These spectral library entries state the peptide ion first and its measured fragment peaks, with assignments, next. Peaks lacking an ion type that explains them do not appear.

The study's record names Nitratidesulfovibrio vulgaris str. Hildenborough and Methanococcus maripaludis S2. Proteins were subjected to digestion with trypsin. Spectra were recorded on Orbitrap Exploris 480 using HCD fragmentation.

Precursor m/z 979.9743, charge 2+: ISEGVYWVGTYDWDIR
* 1474.706 -> 45 <y11 13C>
* 1473.700 -> 31 <y11>
* 1310.620 -> 47 <y10>
* 1124.536 -> 51 <y9>
* 1025.470 -> 100 <y8>
* 867.411 -> 13 <y6>
* 835.398 -> 12 <b7>
* 589.310 -> 27 <y4>
* 387.188 -> 20 <b4>
* 373.173 -> 22 <internal SEGV>
* 288.204 -> 50 <y2>
* 274.104 -> 14 <internal SEG>
* 258.145 -> 14 <internal VGT>
* 201.123 -> 31 <b2>
* 175.120 -> 26 <y1>
* 173.129 -> 35 <a2>
* 136.076 -> 63 <immonium Y>
* 102.055 -> 14 <immonium E>
Posterior probability: 0.99

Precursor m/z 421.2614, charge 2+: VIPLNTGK
* 629.363 -> 100 <y6>
* 612.344 -> 3 <y6-NH3>
* 611.349 -> 6 <y6-H2O>
* 532.312 -> 17 <y5>
* 426.236 -> 5 <internal PLNT>
* 419.225 -> 22 <y4>
* 402.200 -> 4 <y4-NH3>
* 325.189 -> 9 <internal PLN>
* 315.185 -> 70 <y6²⁺>
* 305.184 -> 8 <y3>
* 213.161 -> 17 <b2>
* 211.146 -> 6 <internal IP>
* 204.136 -> 5 <y2>
* 185.165 -> 66 <a2>
* 183.150 -> 10 <internal IP-CO>
* 147.113 -> 10 <y1>
* 130.087 -> 7 <y1-NH3>
* 129.102 -> 35 <y1-H2O>
Posterior probability: 0.99

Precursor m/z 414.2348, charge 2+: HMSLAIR
* 690.399 -> 100 <y6>
* 673.375 -> 2 <y6-NH3>
* 672.387 -> 4 <y6-H2O>
* 653.343 -> 2 <b6>
* 559.358 -> 97 <y5>
* 542.334 -> 2 <y5-NH3>
* 541.346 -> 2 <y5-H2O>
* 540.260 -> 6 <b5>
* 472.327 -> 8 <y4>
* 469.220 -> 1 <b4>
* 451.215 -> 1 <b4-H2O>
* 405.228 -> 9 <precursor-H2O²⁺>
* 403.204 -> 4 <internal MSLA>
* 359.242 -> 5 <y3>
* 356.141 -> 2 <b3>
* 342.216 -> 4 <y3-NH3>
* 338.131 -> 1 <b3-H2O>
* 332.164 -> 1 <internal MSL>
* 288.203 -> 2 <y2>
* 272.160 -> 3 <internal SLA>
* 271.178 -> 5 <y2-NH3>
* 269.108 -> 28 <b2>
* 241.112 -> 11 <a2>
* 201.124 -> 1 <internal SL>
* 185.129 -> 3 <internal LA>
* 175.120 -> 15 <y1>
* 158.093 -> 2 <y1-NH3>
* 157.134 -> 9 <internal LA-CO>
* 110.072 -> 93 <immonium H>
* 104.053 -> 1 <immonium M>
Posterior probability: 0.99